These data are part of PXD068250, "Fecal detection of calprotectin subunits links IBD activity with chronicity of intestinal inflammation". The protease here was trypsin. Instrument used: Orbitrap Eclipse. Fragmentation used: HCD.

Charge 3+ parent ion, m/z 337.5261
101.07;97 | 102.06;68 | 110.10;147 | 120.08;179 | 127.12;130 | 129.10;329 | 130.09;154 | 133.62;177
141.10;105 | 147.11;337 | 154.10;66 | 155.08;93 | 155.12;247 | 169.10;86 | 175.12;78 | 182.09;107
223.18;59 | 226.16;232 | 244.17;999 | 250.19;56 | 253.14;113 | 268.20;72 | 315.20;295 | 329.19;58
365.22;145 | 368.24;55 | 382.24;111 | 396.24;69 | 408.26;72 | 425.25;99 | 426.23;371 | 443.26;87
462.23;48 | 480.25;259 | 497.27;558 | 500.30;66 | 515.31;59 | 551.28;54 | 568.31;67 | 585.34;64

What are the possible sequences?
[+26.0157]-KLNDAQAPK
Assignment confidence: 0.90

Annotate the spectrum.
147.11 y1, 244.17 y2, 315.20 y3, 443.26 y4, 155.12 b1, 268.20 b2, 382.24 b3, 497.27 b4, 568.31 b5, 129.10 y1-H2O, 130.09 y1-NH3, 226.16 y2-H2O, 425.25 y4-H2O, 426.23 y4-NH3, 250.19 b2-H2O, 365.22 b3-NH3, 480.25 b4-NH3, 551.28 b5-NH3, 127.12 a1, 141.10 int. AP-CO, 169.10 int. AP, 101.07 immonium Q